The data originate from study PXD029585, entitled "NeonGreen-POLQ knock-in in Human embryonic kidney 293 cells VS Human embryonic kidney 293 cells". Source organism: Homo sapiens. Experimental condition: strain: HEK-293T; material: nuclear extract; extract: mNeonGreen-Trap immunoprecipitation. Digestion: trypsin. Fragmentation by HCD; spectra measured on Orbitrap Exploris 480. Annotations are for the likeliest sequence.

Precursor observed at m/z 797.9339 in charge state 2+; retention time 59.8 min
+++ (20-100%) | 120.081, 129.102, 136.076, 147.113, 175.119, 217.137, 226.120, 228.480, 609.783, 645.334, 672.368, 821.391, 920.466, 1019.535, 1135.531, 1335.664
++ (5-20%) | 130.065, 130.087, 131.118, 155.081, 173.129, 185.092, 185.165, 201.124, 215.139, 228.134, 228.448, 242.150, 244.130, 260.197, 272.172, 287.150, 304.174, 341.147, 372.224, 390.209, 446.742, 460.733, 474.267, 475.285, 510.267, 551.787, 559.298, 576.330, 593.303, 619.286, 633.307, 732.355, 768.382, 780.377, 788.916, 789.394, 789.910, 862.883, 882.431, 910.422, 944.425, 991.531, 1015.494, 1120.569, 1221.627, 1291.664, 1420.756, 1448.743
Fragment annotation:
m/z 147.11: y1+
m/z 260.20: y2+
m/z 475.29: y4+
m/z 576.33: y5+
m/z 1291.66: y12+
m/z 304.17: b2+
m/z 821.39: b7+
m/z 920.47: b8+
m/z 460.73: b8++
m/z 1019.54: b9+
m/z 510.27: b9++
m/z 1120.57: b10+
m/z 1221.63: b11+
m/z 1335.66: b12+
m/z 1448.74: b13+
m/z 129.10: y1-H2O+
m/z 130.09: y1-NH3+
m/z 559.30: y5-NH3+
m/z 287.15: b2-NH3+
m/z 551.79: b10-H2O++
m/z 991.53: a9+
m/z 1420.76: a13+
m/z 788.92: p-H2O++
m/z 120.08: imm. F
What it could be:
  FRGPFTDVVTTNLK - 99%
Chemical formula: C73H115N19O21; Calculated mass: 1593.8515 Da; Precursor error: +1.1 ppm; Intensity explained: 40%; Bond coverage: 8 of 13; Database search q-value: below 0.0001; Protein match: Vesicle-associated membrane protein-associated protein B/C (VAPB, O95292); Position in protein: 18-31; Species: Homo sapiens; Order taken from the database: F1-R2, G3-D7